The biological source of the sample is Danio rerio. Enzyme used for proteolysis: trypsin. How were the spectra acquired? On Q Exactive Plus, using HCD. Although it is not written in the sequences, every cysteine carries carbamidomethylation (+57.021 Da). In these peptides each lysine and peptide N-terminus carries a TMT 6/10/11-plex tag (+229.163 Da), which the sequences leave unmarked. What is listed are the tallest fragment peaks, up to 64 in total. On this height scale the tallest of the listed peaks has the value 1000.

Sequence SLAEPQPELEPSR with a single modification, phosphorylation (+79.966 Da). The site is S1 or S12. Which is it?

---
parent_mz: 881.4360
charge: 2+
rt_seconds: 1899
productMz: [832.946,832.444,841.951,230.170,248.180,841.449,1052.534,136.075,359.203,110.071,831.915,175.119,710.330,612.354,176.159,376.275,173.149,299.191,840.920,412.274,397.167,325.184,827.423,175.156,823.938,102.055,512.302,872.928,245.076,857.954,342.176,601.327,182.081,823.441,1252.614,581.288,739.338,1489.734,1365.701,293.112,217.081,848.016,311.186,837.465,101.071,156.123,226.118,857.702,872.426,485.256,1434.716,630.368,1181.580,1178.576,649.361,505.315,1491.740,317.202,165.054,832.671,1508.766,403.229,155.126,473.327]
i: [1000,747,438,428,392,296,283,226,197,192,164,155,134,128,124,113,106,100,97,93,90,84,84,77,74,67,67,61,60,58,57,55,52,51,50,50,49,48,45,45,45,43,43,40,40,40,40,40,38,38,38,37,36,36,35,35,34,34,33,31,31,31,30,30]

The modified residue is S1: S[+79.9663]LAEPQPELEPSR. The site that agrees with y3 at 359.203, b4 at 710.330 and y9 at 1052.534 is S1 and not S12.

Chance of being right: 99%
Marked peaks: Imm-Q (101.071), Imm-E (102.055), y1 (175.119), whole tag (230.170), y3-NH3 (342.176), y3 (359.203), b1 (397.167), b2-H3PO4 (412.274), b3 (581.288), y5 (601.327), b4-H3PO4 (612.354), b4 (710.330), y7 (827.423), prec-H3PO4²⁺ (832.444), prec-H3PO4²⁺ M+1 (832.946), b6-H3PO4 (837.465), prec-H2O²⁺ (872.426), prec-H2O²⁺ M+1 (872.928), y9 (1052.534), y10 (1181.580), y11 (1252.614), y12 (1365.701)